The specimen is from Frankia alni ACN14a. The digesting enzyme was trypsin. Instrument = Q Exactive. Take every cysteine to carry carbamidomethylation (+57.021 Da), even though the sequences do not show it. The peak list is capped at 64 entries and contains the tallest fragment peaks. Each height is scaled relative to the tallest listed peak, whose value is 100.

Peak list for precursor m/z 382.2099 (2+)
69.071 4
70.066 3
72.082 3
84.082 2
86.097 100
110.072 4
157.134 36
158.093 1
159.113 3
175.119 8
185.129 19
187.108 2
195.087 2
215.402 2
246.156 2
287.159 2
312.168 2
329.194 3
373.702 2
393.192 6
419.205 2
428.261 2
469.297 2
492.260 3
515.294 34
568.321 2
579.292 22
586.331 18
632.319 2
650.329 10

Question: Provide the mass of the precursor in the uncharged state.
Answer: Taking the proton mass 1.00728 off the m/z and then multiplying by 2 gives 762.405 Da.

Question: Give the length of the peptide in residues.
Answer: A total of 7 residues.

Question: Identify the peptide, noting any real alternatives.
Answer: IASVM[Oxidation]AR
Confidence: very strong

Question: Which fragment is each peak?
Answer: immonium V at 72.082 | immonium L/I at 86.097 | a2 at 157.134 | y1-NH3 at 158.093 | int. SV-CO at 159.113 | y1 at 175.119 | b2 at 185.129 | int. SV at 187.108 | y2 at 246.156 | y3-CH4SO at 329.194 | y3 at 393.192 | y4-CH4SO at 428.261 | y4 at 492.260 | y5-CH4SO at 515.294 | y5 at 579.292 | y6-CH4SO at 586.331 | y6-H2O at 632.319 | y6 at 650.329

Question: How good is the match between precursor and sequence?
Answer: The m/z calculates to 382.2102, so the error is -0.7 ppm.

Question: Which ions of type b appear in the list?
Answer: b2.

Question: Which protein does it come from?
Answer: Phosphoenolpyruvate carboxykinase [GTP] (pckG, Q0RCJ7), residues 236 to 242.

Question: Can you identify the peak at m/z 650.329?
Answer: m/z: 650.329 | Ion: y6 | Description: the last 6 residues (ASVMAR), charge 1+